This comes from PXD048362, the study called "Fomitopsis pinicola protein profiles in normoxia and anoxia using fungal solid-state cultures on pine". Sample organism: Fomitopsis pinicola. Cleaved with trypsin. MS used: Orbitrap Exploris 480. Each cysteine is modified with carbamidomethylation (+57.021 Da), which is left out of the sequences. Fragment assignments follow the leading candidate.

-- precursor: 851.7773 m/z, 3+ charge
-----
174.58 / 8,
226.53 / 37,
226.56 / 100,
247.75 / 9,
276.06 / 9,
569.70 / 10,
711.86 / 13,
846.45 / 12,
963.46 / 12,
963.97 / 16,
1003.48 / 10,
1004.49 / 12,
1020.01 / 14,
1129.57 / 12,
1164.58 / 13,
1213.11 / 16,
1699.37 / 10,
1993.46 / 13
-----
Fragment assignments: y12²⁺ (711.86); y17²⁺ (963.46); y17²⁺ 13C (963.97); y18²⁺ (1020.01); y21²⁺ (1164.58); y22²⁺ (1213.11)
Leading candidate: KPAAFISTISDERGQELLYAGMR
Confidence: 0.60
Next best: something unlisted 0.40
Precursor neutral mass: 2552.310 Da